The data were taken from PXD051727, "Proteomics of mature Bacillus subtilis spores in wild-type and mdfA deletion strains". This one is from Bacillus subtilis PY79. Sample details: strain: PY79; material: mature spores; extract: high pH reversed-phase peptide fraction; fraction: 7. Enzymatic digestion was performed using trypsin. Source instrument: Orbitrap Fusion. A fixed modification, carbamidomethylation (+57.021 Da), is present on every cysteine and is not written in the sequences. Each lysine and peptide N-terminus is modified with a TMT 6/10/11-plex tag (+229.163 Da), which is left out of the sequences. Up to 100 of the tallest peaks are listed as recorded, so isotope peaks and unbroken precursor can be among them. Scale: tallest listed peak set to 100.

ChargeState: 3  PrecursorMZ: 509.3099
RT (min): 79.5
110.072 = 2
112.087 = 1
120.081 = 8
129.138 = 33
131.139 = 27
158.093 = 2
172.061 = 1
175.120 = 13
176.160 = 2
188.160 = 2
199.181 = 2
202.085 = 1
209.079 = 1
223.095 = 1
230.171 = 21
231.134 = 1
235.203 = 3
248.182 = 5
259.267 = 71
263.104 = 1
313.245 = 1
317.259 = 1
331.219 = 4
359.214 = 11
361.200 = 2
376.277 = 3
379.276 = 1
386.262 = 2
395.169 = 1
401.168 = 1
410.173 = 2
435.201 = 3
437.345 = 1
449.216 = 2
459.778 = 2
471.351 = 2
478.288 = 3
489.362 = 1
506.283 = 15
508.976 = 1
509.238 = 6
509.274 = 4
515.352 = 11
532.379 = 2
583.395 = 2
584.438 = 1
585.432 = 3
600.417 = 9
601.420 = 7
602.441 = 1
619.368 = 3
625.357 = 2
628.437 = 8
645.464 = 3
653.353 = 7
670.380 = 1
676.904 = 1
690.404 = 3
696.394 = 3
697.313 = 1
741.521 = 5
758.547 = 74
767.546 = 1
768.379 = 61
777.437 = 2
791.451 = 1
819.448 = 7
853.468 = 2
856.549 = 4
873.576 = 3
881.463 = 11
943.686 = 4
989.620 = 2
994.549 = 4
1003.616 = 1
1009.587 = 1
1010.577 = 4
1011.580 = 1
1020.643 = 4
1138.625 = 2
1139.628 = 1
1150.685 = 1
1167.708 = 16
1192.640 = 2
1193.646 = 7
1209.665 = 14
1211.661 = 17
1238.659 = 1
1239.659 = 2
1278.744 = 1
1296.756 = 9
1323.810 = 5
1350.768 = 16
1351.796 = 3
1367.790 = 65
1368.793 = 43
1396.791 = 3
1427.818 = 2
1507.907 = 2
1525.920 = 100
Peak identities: 1525.920 precursor, 758.547 y4, 768.379 b4, 129.138 reporter ion, 131.139 reporter ion, 230.171 tag ion, 1167.708 y7, 506.283 b2, 175.120 y1, 515.352 y2-NH3, 881.463 b5, 359.214 b1, 628.437 y3-NH3, 120.081 imm. F, 653.353 b3, 1323.810 a7, 741.521 y4-NH3, 1020.643 y6, 856.549 y5-NH3, 994.549 b6, 331.219 a1, 1351.796 b7, 478.288 a2, 873.576 y5, 645.464 y3, 532.379 y2, 625.357 a3, 410.173 internal-FFD, 158.093 y1-NH3, 853.468 a5, 1003.616 y6-NH3, 1150.685 y7-NH3, 584.438 internal-LLK, 112.087 imm. R-NH3
Leading candidate: EFFDLLKR - 99%
Precursor mass error: +0.6 ppm | Cleavages seen: 7 of 7 | Taxon: Bacillus subtilis | Stretches of unproven order: none